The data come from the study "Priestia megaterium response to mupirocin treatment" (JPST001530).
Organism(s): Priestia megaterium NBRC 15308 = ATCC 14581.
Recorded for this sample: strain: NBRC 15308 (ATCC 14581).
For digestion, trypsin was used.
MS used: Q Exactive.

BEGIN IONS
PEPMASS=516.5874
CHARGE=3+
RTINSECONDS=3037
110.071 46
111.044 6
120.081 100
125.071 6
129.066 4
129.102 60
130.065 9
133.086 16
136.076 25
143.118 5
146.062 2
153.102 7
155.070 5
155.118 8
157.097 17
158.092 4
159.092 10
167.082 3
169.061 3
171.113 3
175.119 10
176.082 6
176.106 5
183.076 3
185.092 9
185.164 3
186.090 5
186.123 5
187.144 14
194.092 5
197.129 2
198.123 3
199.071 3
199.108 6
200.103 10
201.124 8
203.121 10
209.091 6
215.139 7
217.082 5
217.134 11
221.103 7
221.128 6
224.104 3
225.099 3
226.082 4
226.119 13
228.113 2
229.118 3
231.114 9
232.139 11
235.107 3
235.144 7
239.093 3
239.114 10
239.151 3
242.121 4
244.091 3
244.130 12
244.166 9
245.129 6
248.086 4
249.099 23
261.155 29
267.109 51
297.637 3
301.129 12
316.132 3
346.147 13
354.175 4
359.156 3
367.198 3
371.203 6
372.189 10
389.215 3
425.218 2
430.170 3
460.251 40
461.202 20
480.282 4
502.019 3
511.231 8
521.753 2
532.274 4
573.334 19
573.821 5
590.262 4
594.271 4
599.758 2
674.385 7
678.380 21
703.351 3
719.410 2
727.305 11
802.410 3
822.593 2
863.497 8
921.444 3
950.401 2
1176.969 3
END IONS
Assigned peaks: 110.071 imm. H, 120.081 imm. F, 129.102 y1-18, 187.144 TI-28 internal, 197.129 TI-18 internal, 199.071 TD-18 internal, 200.103 AQ internal, 215.139 TI internal, 217.082 TD internal, 217.134 PF-28 internal, 239.114 a2, 244.130 y2-17, 245.129 PF internal, 249.099 b2-18, 261.155 y2, 267.109 b2, 297.637 b5-18^2+, 346.147 b3-18, 371.203 y3-18, 372.189 y3-17, 389.215 y3, 460.251 y4, 461.202 PFTD internal, 511.231 b4, 573.334 y5, 594.271 b5-18, 674.385 y6, 727.305 b6
Leading candidate: HEPFTDFTIAQNK - near certain, 99%
Modifications: none
Molecular formula: C70H102N18O22
Calculated monoisotopic mass: 1546.7416 Da
Error: -0.8 ppm
Cleavages seen: 8 of 12
Organism: Priestia megaterium
Neutral mass: 1546.740 Da
Residues the ladder does not order: H1-E2, P3-F4, T5-D6, N12-K13